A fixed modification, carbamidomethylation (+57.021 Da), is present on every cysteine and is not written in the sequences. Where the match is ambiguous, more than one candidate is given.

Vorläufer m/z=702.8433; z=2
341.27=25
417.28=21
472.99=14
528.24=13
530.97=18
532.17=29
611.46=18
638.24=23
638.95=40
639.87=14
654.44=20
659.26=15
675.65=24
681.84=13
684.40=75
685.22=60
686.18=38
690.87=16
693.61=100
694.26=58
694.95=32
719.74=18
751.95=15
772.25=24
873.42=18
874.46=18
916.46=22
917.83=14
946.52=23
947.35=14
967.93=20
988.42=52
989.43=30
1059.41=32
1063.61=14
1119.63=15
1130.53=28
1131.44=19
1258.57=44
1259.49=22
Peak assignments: {"y4": 417.28, "y5": 532.17, "y10": 1119.63, "y11++": 638.24, "b4": 528.24, "b5": 659.26, "b7": 873.42, "b8": 988.42, "b9": 1059.41, "b10": 1130.53, "b11": 1258.57, "prec-H2O++": 693.61, "b10 13C": 1131.44, "b11 13C": 1259.49}
Peptide call: ERIEMVDDAAQK 0.99
Modifications: none
Chemical formula: C57H97N17O22S
Backbone bonds with an ion: 9 of 11
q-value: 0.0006
Organism: Ceratopteris richardii

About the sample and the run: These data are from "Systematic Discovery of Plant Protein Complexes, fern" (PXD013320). The sample was obtained from Ceratopteris richardii. The sample: run type: fraction series; material: frond extract; extract: native extract, size exclusion chromatography. Proteolysis: trypsin. Instrument of acquisition: Orbitrap Fusion. Expect fragment mass errors of up to 0.5 m/z.